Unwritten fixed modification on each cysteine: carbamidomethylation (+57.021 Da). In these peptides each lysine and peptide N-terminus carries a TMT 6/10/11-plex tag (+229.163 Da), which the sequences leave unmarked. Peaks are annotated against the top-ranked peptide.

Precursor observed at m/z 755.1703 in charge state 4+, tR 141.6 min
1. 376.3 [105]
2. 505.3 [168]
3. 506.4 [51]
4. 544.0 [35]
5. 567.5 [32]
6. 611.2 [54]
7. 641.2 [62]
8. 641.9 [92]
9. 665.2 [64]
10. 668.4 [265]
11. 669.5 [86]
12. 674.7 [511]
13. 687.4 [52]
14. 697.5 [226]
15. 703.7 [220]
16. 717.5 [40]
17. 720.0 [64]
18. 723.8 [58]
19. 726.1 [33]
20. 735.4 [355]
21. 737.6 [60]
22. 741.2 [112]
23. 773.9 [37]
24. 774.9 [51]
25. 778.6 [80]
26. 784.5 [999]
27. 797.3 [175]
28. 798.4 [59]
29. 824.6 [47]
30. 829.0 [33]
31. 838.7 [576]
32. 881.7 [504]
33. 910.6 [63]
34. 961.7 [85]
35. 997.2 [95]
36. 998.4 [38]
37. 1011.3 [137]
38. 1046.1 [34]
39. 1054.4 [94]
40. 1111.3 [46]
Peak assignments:
- y1, 376.3
- y2, 505.3
- y3, 668.4
- y4, 797.3
- y5, 910.6
- y6, 997.2
- b5^2, 544.0
- b8^2, 717.5
- b9^2, 773.9
- b12^2, 961.7
- b13^2, 1011.3
- b13^3, 674.7
- b14^2, 1054.4
- b14^3, 703.7
- b15^2, 1111.3
- b15^3, 741.2
- b17^3, 838.7
- b18^3, 881.7
- y2 M+1, 506.4
- y3 M+1, 669.5
- y4 M+1, 798.4
- y6 M+1, 998.4
Plausible peptides:
1. KRVEDAYILTCNVSLEYEK (near certain, 99%)
PTMs: only the fixed ones | Molecular formula: C126[13C]12H224N29[15N]3O40S | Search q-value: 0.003 | Protein match: T-complex protein 1 subunit zeta (CCT6A, P40227) | Protein's organism: Homo sapiens | Precursor neutral mass: 3016.652 Da

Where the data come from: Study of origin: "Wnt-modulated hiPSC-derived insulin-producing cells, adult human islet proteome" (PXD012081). The analysed material came from Homo sapiens. Sample conditions: run type: fraction series; material: hiPSC-derived pancreatic endocrine cells and adult pancreatic islets (mixed in TMT pool); extract: basic pH reversed-phase peptide fraction. The digestion used trypsin. Recorded with CID fragmentation (instrument: Orbitrap Fusion). The fragment scans are low resolution (about ±0.5 m/z).